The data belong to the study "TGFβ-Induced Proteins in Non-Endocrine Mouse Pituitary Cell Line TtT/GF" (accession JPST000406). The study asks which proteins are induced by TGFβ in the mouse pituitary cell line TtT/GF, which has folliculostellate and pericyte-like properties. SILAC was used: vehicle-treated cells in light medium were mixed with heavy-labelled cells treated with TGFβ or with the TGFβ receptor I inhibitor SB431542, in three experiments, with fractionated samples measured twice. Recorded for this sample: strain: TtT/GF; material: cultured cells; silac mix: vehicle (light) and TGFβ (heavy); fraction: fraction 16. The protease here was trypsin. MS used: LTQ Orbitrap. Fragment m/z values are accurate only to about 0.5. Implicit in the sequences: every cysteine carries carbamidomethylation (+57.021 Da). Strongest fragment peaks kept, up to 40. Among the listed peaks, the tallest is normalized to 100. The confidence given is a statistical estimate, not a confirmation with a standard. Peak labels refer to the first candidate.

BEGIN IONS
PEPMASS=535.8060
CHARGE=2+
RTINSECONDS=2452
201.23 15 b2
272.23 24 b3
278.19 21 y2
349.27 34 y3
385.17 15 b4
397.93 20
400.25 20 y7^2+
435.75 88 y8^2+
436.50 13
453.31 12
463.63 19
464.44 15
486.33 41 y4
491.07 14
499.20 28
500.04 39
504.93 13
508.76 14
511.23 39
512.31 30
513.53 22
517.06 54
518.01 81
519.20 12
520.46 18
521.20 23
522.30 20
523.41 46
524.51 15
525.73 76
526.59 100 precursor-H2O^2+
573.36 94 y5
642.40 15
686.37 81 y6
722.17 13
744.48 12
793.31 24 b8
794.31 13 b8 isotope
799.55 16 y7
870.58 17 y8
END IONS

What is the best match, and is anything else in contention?
AEALLSHAPR(+6)
Est. probability: 99%
Could also be: n/a

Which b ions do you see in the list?
b2, b3, b4 and b8.

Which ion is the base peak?
m/z 526.59 is due to precursor-H2O^2+, that is, the whole peptide after loss of water.